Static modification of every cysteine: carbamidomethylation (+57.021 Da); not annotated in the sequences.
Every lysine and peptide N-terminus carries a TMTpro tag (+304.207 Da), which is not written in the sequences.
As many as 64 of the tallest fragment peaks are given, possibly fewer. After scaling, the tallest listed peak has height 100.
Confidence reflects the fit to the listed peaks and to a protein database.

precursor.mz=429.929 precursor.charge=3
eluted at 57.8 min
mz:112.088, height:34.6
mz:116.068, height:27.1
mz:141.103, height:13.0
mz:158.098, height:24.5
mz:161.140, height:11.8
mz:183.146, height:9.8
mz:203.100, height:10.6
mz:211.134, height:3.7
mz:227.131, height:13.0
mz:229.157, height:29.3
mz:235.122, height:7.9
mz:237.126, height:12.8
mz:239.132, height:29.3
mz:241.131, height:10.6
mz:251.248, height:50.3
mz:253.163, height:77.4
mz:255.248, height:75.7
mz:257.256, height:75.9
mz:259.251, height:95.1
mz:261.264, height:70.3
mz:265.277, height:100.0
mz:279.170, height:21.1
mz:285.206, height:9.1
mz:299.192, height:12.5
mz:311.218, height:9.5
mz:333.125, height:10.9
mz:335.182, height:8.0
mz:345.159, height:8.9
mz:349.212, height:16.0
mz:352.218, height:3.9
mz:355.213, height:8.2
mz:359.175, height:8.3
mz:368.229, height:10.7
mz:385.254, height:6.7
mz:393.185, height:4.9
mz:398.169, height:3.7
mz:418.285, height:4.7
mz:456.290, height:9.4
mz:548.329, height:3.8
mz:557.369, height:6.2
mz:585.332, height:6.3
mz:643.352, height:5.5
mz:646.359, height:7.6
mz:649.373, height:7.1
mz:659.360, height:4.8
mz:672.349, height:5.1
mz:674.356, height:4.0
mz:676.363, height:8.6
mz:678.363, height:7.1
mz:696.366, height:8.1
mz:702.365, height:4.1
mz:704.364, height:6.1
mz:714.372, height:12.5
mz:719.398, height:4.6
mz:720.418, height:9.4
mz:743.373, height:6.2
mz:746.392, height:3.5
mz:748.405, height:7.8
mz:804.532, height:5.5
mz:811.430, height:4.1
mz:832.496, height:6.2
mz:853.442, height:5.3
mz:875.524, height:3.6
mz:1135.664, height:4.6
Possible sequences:
1. LREEAPLR - 0.90
PTMs: only the fixed ones
Chemical formula: C50[13C]7H99N15[15N]2O16
Cleavages seen: 4 of 7
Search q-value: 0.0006
Source protein: LEM domain-containing protein 2 (A0A8C2LR99)
Position in protein: 62-69
Protein's organism: Cricetulus griseus
Measured neutral mass: 1286.765 Da
Annotated peaks: y6 714.372 | y3-NH3 368.229 | y4 456.290 | y6-H2O 696.366 | y3 385.254 | y5 585.332 | b2-NH3 557.369 | y7-NH3 853.442 | b3++ 352.218 | b7-H2O++ 548.329

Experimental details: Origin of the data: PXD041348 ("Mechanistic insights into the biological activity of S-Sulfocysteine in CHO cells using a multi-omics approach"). Species: Cricetulus griseus. Sample conditions: run type: fraction series; strain: CHO-K1 GS; material: cells; extract: tryptic peptides, high pH reversed-phase fraction; fraction: fraction 2. Peptides were produced with trypsin as the protease. Measurements were performed with timsTOF Pro as the instrument.